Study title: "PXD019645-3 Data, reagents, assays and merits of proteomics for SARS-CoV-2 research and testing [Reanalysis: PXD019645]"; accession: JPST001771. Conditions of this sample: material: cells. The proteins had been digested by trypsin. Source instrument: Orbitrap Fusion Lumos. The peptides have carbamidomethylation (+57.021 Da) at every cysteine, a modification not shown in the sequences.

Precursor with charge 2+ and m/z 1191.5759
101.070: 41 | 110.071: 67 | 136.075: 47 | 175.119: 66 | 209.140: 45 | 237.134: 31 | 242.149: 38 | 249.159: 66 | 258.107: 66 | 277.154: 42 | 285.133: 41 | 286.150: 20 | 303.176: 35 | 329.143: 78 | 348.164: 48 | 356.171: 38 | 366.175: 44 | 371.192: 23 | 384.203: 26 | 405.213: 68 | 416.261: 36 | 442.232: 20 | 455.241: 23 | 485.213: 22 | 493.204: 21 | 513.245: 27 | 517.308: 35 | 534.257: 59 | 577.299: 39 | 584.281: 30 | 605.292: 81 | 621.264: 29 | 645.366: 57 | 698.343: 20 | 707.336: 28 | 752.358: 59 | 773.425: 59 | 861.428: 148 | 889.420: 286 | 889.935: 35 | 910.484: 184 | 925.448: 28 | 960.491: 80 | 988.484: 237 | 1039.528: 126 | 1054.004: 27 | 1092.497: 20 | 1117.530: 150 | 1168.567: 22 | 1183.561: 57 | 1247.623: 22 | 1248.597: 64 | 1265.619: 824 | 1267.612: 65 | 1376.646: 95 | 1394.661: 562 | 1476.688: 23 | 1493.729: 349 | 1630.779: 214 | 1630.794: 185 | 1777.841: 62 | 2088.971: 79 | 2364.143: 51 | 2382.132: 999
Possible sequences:
1. YLQEAFHVEPEEHQQTLQR - almost certain, 99%
Elemental formula: C105H156N30O34; Explained intensity: 90%; Backbone bonds with an ion: 17 of 18; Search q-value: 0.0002; Precursor neutral mass: 2381.137 Da; Order not fixed by the main ion series: Y1-L2
Annotated peaks: y(1) 175.12 | y(2) 303.18 | y(3) 416.26 | y(4) 517.31 | y(5) 645.37 | y(6) 773.43 | y(7) 910.48 | y(8) 1039.53 | y(9) 1168.57 | y(10) 1265.62 | y(11) 1394.66 | y(12) 1493.73 | y(13) 1630.79 | b(2) 277.15 | b(3) 405.21 | b(4) 534.26 | b(5) 605.29 | b(6) 752.36 | b(7) 889.42 | b(8) 988.48 | b(9) 1117.53 | y(2)-NH3 286.15 | y(10)-NH3 1248.60 | y(11)-H2O 1376.65 | y(17)-NH3 2088.97 | a(2) 249.16 | a(5) 577.30 | a(7) 861.43 | a(8) 960.49 | parent 2382.13 | int HV-CO 209.14 | int HV 237.13 | int LQ 242.15 | int QE 258.11 | int FH 285.13 | int QEA 329.14 | int HVE-H2O 348.16 | int AFH 356.17 | int HVE 366.18 | int LQE 371.19 | int FHV 384.20 | int LQEA 442.23 | int AFHV 455.24 | int EAFH 485.21 | int PEEH 493.20 | int FHVE 513.25 | int PEEHQ 621.26 | imm. Q 101.07 | imm. H 110.07 | imm. Y 136.08